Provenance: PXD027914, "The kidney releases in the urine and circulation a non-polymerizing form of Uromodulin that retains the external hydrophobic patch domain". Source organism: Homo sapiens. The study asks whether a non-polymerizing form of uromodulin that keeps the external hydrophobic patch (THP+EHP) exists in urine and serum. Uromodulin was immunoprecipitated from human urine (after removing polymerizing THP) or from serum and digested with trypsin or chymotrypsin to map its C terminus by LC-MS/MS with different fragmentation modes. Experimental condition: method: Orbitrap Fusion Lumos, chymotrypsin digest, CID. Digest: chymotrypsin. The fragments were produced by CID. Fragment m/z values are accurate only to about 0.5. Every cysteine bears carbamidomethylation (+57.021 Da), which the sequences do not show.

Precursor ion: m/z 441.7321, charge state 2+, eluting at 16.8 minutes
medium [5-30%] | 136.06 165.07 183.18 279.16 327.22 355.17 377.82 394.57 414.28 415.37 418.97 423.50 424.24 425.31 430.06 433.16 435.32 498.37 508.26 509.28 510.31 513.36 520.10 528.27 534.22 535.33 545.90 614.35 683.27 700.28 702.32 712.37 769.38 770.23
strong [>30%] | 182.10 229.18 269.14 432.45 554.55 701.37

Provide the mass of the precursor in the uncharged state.
881.450 Da. Working: subtract the proton mass 1.00728 from the m/z, then multiply by 2.

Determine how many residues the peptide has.
8 residues in total.

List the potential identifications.
LGDKVTSY (confidence 99%)

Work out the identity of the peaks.
136.06 (imm. Y) | 165.07 (y1-NH3) | 182.10 (y1) | 269.14 (y2) | 414.28 (b4) | 432.45 (p-H2O 2+) | 513.36 (b5) | 614.35 (b6) | 701.37 (b7) | 702.32 (b7 iso1) | 712.37 (y6) | 769.38 (y7) | 770.23 (y7 iso1)

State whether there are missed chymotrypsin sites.
1, C-terminal to L1.

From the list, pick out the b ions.
b4, b5, b6 and b7.

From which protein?
Basement membrane-specific heparan sulfate proteoglycan core protein (HSPG2, P98160), residues 998 to 1005.

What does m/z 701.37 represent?
It is b7 at m/z 701.37: the first 7 residues (LGDKVTS), charge 1+.